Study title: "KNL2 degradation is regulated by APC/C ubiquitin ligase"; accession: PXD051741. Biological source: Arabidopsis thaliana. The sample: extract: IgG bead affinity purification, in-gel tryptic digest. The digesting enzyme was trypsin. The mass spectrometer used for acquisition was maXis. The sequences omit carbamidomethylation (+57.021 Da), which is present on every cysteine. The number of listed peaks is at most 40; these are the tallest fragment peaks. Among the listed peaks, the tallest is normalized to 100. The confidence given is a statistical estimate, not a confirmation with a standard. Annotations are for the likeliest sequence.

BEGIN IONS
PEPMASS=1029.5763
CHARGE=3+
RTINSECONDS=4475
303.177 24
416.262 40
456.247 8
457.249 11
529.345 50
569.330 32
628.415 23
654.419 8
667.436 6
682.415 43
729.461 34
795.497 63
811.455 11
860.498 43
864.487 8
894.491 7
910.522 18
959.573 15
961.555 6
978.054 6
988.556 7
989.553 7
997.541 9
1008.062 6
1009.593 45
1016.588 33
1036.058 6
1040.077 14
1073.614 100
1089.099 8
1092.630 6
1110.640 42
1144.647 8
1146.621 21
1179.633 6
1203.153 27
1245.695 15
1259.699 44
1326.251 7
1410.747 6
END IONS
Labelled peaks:
303.177 → y(2)
416.262 → y(3)
529.345 → y(4)
628.415 → y(5)
729.461 → y(6)
860.498 → y(7)
959.573 → y(8)
1016.588 → y(9)
1073.614 → y(10)
1144.647 → y(11)
1245.695 → y(12)
1089.099 → y(21)++
1146.621 → y(22)++
1203.153 → y(23)++
1259.699 → y(24)++
456.247 → b(4)
569.330 → b(5)
682.415 → b(6)
795.497 → b(7)
910.522 → b(8)
1009.593 → b(9)
1110.640 → b(10)
1092.630 → b(10)-H2O
654.419 → a(6)
Likeliest peptide: VQDLLLLDVTPLSLGLETAGGVMTVLIQR plus a sodium ion in place of a proton (+21.982 Da), site not determined
Confidence in the match: fairly confident
Source protein: Heat shock 70 kDa protein 3 (HSP70-3, O65719)
Residues: 394-422
Measured neutral mass: 3085.707 Da